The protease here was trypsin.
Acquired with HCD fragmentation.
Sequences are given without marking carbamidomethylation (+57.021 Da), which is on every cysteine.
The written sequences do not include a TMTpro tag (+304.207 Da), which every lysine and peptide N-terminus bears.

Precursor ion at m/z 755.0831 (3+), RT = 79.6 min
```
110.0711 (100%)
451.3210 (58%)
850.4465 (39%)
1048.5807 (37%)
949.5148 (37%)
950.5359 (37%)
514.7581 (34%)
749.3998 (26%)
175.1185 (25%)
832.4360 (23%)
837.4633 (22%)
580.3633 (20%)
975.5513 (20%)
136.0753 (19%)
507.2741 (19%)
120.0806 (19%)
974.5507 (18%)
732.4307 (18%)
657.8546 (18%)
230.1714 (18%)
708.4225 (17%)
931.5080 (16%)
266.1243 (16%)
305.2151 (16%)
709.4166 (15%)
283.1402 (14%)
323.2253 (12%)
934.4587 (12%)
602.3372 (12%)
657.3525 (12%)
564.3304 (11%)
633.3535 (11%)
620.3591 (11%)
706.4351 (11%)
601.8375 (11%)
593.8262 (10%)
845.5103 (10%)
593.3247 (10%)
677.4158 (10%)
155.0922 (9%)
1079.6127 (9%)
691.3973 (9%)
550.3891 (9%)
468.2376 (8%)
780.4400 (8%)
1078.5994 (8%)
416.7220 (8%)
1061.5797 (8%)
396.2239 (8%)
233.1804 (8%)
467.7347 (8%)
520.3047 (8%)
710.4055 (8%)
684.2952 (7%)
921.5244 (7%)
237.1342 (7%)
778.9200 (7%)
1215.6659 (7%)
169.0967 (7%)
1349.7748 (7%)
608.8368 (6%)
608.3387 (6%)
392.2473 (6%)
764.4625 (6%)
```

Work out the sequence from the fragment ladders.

Precursor m/z 755.0831, charge 3+, neutral mass 2262.227 Da.

y ions: C-terminus first, starting mass water plus a proton (19.018):
y1 451.3210: +432.3032 = K(+304.21)
y2 580.3633: +129.0423 = E
y3 708.4225: +128.0592 = Q
y4 837.4633: +129.0408 = E
y5 950.5359: +113.0726 = L/I
y6 1078.5994: +128.0635 = Q
y7 1215.6659: +137.0665 = H
Going from the last y ion to the whole peptide (MH+): 1047.57 = an unresolved gap

b ions in order from the N-terminus, measured from a proton (1.007):
b1 392.2473: +391.2400 = S with the terminal +304.21
b2 507.2741: +115.0268 = D
b3 620.3591: +113.0850 = L/I
b4 749.3998: +129.0407 = E
b5 850.4465: +101.0467 = T
b6 949.5148: +99.0683 = V
b7 1048.5807: +99.0659 = V

With a calculated mass of 2262.235 Da, SDLETVVHQLEQEK is the matched peptide. These steps cannot tell L from I.

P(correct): 0.99
Matched peaks: 110.0711 is H immonium, 237.1342 is internal-VH, 266.1243 is internal-HQ, 305.2151 is cleaved tag, 392.2473 is b1, 451.3210 is y1, 507.2741 is b2, 580.3633 is y2, 593.3247 is b8++, 593.8262 is b8++ M+1, 602.3372 is b3-H2O, 608.3387 is y7++, 608.8368 is y7++ M+1, 620.3591 is b3, 657.3525 is b9++, 657.8546 is b9++ M+1, 691.3973 is y3-NH3, 708.4225 is y3, 749.3998 is b4, 832.4360 is b5-H2O, 837.4633 is y4, 850.4465 is b5, 921.5244 is a6, 931.5080 is b6-H2O, 949.5148 is b6, 950.5359 is y5, 1048.5807 is b7, 1061.5797 is y6-NH3, 1078.5994 is y6, 1215.6659 is y7